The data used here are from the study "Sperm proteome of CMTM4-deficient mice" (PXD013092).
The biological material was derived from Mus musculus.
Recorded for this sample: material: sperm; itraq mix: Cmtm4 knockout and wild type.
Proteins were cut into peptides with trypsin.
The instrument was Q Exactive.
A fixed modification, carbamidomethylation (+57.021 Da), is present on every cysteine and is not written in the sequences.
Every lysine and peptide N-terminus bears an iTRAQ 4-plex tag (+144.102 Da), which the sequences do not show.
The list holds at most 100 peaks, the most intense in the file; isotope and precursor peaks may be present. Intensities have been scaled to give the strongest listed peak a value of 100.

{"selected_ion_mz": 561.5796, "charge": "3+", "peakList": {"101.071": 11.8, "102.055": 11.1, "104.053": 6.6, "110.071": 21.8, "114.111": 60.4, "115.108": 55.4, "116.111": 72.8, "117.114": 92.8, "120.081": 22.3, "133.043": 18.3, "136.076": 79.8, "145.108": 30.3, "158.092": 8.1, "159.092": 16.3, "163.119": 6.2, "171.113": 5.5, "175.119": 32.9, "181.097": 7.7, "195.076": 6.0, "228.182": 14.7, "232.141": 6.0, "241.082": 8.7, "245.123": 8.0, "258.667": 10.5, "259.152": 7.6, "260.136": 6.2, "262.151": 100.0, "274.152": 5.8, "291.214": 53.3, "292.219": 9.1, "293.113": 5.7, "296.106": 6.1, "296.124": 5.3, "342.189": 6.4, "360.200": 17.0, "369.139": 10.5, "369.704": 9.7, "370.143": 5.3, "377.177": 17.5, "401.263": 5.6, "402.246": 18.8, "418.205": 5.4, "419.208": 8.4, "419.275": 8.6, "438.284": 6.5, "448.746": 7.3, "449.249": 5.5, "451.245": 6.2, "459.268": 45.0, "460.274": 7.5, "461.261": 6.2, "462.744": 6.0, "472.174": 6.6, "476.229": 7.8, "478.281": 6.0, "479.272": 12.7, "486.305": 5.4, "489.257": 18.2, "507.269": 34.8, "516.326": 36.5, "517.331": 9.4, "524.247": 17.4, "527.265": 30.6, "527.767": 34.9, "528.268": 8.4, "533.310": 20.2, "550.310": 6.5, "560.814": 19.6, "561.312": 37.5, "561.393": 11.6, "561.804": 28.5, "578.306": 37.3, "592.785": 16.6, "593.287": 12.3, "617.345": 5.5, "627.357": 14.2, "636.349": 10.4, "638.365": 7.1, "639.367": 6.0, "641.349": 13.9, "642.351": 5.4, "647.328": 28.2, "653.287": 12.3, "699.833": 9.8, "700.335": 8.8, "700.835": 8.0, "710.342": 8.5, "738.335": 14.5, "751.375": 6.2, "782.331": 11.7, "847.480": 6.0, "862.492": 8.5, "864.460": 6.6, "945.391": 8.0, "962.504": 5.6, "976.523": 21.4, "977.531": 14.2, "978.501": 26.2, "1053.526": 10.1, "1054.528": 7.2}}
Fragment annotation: y1 at 175.119, y2 at 262.151, y3 at 377.177, y4 at 524.247, y5 at 653.287, y6 at 782.331, y7 at 945.391, b3 at 360.200, b4 at 507.269, b5 at 578.306, b6 at 738.335, y1-NH3 at 158.092, y2-NH3 at 245.123, b3-H2O at 342.189, b4-H2O at 489.257, a4 at 479.272, a5 at 550.310, a6 at 710.342, immonium E at 102.055, immonium F at 120.081, immonium C(cam) at 133.043, immonium Y at 136.076, cleaved tag at 145.108, tag reporter at 114.111, tag reporter at 115.108, tag reporter at 116.111, tag reporter at 117.114
First choice: GASFACYEEFN[+0.9840]SR (99%)
Modifications: deamidation on N11 | Chemical formula: C70[13C]3H103N18[15N]O25S | Bond coverage: 10 of 12 | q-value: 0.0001 | Protein: Disintegrin and metalloproteinase domain-containing protein 5 (Adam5, Q3TTE0) | Protein positions: 509-521 | Organism: Mus musculus | Neutral mass: 1681.717 Da | Residues the ladder does not order: G1-S3